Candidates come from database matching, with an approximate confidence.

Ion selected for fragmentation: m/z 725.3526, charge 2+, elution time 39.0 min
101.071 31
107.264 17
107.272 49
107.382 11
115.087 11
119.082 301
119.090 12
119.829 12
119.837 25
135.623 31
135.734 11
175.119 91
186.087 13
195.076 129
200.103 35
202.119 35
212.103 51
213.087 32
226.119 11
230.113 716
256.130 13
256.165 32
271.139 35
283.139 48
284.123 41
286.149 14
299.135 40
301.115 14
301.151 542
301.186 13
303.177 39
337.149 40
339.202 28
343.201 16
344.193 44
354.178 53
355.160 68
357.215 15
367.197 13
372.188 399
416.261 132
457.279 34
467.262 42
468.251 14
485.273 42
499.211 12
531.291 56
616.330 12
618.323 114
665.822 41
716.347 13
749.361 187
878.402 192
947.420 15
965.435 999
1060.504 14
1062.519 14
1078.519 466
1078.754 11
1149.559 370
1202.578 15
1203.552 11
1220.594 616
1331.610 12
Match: TQAAISEMSDIQR (confidence 0.99)
Modified residues: none | Formula: C58H100N18O23S | Error: -1.6 ppm | Share of listed intensity explained: 86% | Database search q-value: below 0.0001 | Organism: Paracoccus denitrificans | Order not fixed by the main ion series: T1-Q2
Peak assignments: 101.071 is imm. Q, 175.119 is y1, 200.103 is int. QA, 202.119 is a2, 212.103 is b2-H2O, 213.087 is b2-NH3, 230.113 is b2, 256.165 is int. AAI, 271.139 is int. QAA, 283.139 is b3-H2O, 284.123 is b3-NH3, 286.149 is y2-NH3, 301.151 is b3, 303.177 is y2, 344.193 is a4, 354.178 is b4-H2O, 355.160 is b4-NH3, 372.188 is b4, 416.261 is y3, 457.279 is a5, 467.262 is b5-H2O, 485.273 is b5, 531.291 is y4, 618.323 is y5, 665.822 is y12-H2O++, 716.347 is parent-H2O++, 749.361 is y6, 878.402 is y7, 947.420 is y8-H2O, 965.435 is y8, 1060.504 is y9-H2O, 1078.519 is y9, 1149.559 is y10, 1202.578 is y11-H2O, 1220.594 is y11

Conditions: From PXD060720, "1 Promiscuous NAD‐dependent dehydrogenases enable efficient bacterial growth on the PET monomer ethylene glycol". Species sampled: Paracoccus denitrificans SD1. The peptides result from digestion with trypsin. Precursors were fragmented using HCD; instrument: Orbitrap Exploris 480.